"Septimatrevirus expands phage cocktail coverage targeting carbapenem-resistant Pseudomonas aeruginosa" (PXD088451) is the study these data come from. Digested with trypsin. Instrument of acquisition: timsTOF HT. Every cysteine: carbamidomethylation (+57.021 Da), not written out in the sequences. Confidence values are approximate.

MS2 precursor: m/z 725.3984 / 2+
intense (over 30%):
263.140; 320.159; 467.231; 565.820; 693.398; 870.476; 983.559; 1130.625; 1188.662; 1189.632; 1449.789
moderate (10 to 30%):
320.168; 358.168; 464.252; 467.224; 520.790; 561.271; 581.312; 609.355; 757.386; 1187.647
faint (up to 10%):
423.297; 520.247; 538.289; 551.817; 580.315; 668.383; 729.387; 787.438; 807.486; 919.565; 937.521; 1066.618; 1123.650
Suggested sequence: M(ox)IDGKPVLLFGPF
Chance of being right: 99%
Chemical formula: C70H108N14O17S | Calculated monoisotopic mass: 1448.7738 Da | Error: +5.9 ppm | Explained intensity: 68% | Bonds covered: 6 of 12 | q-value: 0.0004 | Neutral mass: 1448.782 Da | Stretches of unproven order: M1-K5, P6-V7, P12-F13
Interpreted peaks: y2 +PF = 263.140 | y3 +G = 320.159 | y4 +F = 467.231 | y5 +L = 580.315 | y6 +L = 693.398 | b5 = 561.271 | b7 +PV = 757.386 | b8 +L = 870.476 | b9 +L = 983.559 | b10 +F = 1130.625 | b10 2+ = 565.820 | b11 +G = 1187.647 | b9-CH4SO = 919.565 | b11-CH4SO = 1123.650 | prec = 1449.789 | int. PVLL = 423.297